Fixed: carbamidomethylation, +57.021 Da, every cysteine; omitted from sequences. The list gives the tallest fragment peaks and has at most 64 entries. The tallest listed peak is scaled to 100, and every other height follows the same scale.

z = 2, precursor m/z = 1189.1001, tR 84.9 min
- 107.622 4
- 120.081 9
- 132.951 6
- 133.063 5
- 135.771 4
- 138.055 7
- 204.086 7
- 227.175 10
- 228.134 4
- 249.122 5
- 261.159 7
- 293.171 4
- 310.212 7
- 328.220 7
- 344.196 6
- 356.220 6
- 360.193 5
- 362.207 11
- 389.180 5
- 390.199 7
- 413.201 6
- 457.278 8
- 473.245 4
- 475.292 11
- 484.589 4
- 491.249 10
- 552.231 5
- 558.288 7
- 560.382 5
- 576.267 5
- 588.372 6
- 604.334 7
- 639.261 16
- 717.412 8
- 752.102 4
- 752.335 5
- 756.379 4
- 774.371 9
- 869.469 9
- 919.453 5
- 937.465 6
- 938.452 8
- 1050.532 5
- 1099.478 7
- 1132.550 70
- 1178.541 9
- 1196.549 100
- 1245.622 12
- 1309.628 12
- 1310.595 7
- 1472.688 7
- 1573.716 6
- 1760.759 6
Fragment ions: immonium F at 120.081; b2 at 227.175; int TF at 249.122; int FL at 261.159; b3-H2O at 310.212; b3 at 328.220; int LTF-H2O at 344.196; int LTF at 362.207; int FLE at 390.199; b4-H2O at 457.278; b4 at 475.292; int TFLE at 491.249; y4 at 552.231; int PPSYI at 558.288; b5 at 588.372; y5 at 639.261; b6 at 717.412; y6 at 752.335; b9-H2O at 1050.532; y9 at 1099.478; y19++ at 1132.550; y10-H2O at 1178.541; y10 at 1196.549; y11-CH4SO at 1245.622; y11 at 1309.628; y12 at 1472.688; y13 at 1573.716
What it could be:
1. ILTFLESTYIPPSYISEM(ox)EK (prob. 99%)
Chemical formula: C110H169N21O35S
Precursor mass error: +1.9 ppm
Share of listed intensity explained: 72%
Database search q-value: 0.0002
Protein: Nuclear pore membrane glycoprotein 210 (NUP210, Q8TEM1)
Protein's organism: Homo sapiens
Neutral mass: 2376.186 Da
Order not shown by the fragments: P12-Y14, E17-K20

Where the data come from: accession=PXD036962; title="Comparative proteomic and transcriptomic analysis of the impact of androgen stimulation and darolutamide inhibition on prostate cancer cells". The biological material was derived from Homo sapiens. Conditions of this sample: strain: VCaP; material: prostate cancer cell line. The peptides result from digestion with trypsin. These are HCD spectra acquired on Q Exactive Plus.